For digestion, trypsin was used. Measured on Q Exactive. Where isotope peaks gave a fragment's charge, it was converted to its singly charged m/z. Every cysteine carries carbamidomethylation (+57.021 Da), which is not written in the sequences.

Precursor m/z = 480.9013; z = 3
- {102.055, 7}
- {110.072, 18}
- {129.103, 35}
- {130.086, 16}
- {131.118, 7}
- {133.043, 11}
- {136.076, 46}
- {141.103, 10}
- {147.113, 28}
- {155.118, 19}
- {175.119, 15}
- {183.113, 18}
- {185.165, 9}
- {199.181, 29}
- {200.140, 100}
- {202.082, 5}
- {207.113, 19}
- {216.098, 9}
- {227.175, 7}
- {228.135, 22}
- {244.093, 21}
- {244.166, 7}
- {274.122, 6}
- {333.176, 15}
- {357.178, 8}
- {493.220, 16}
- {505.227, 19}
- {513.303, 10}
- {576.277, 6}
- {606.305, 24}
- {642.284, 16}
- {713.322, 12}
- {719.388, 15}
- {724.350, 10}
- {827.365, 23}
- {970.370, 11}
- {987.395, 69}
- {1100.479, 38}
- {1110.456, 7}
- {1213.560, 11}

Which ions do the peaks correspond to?
147.113 y1
333.176 y3
505.227 y5
642.284 y6
713.322 y7
827.365 y8
987.395 y9
1100.479 y10
1213.560 y11
228.135 b2
129.103 y1-H2O
130.086 y1-NH3
970.370 y9-NH3
200.140 a2
199.181 internal-II-CO
227.175 internal-II
274.122 internal-LC
102.055 imm. E
110.072 imm. H
133.043 imm. C(cam)

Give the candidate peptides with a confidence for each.
- NIILCNAHGDGEK (confidence 0.99)

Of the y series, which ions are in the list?
y1, y3, y5, y6, y7, y8, y9, y10 and y11.

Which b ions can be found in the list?
b2.

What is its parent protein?
Coatomer subunit alpha (Tb04.5D20.570, Q57UT0), residues 416 to 428.